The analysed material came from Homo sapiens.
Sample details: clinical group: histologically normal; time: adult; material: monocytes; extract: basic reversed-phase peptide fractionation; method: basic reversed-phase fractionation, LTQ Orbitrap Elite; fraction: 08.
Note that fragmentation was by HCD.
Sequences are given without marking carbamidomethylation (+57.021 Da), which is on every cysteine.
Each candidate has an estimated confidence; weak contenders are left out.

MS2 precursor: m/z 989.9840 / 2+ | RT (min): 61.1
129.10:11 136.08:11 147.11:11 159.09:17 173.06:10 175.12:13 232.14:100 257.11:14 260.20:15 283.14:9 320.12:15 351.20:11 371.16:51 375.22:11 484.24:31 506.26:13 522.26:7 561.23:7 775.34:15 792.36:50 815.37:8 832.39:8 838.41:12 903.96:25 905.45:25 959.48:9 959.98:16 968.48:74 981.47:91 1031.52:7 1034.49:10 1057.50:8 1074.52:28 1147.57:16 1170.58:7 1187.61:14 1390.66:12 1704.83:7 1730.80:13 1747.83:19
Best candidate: [+43.0058]-EFLRNELEIPGQYDGR (99%)
Chemical formula: C86H131N25O29 | Error: -0.5 ppm | Explained intensity: 62% | Backbone bonds with an ion: 9 of 15 | Order not shown by the fragments: L3-R4, N5-E6, P10-D14
Fragment annotation:
- Y immonium, 136.08
- b1, 173.06
- y1, 175.12
- y2, 232.14
- internal PGQ, 283.14
- b2, 320.12
- internal PGQYD, 561.23
- y7-NH3, 775.34
- y7, 792.36
- b6-NH3, 815.37
- b6, 832.39
- y15++, 903.96
- y8, 905.45
- prec-NH3++, 981.47
- y9, 1034.49
- b8-NH3, 1057.50
- b8, 1074.52
- y10, 1147.57
- b9-NH3, 1170.58
- b9, 1187.61
- y12, 1390.66
- b14-NH3, 1730.80
- b14, 1747.83